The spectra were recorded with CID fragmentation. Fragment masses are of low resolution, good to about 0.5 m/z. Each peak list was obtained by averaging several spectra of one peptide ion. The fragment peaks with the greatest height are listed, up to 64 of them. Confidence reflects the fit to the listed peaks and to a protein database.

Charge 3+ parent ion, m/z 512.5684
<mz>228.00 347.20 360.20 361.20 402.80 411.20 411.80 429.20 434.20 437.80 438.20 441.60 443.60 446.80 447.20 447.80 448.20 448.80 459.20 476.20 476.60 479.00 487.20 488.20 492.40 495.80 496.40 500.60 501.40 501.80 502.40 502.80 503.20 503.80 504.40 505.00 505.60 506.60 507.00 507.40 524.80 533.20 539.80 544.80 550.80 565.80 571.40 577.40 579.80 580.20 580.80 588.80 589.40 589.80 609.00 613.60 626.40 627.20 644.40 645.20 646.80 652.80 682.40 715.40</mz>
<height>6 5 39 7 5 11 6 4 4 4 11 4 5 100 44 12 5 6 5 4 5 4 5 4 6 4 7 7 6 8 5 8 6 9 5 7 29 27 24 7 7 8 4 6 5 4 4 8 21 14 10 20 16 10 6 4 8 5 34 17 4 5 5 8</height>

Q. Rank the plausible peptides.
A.
1. GWDEGVAQM[Oxidation]SVGQR | 0.99

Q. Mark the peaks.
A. 446.80 [y8++], 360.20 [y3], 644.40 [b6], 507.00 [precursor-H2O+++], 579.80 [b11-H2O++], 588.80 [b11++], 411.20 [y7++], 715.40 [b7], 361.20 [y3 M+1]

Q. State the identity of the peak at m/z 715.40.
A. For m/z 715.40, the assignment is b7: the first 7 residues (GWDEGVA), charge 1+.

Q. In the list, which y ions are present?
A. y3, y7 and y8.

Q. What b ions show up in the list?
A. b6, b7 and b11.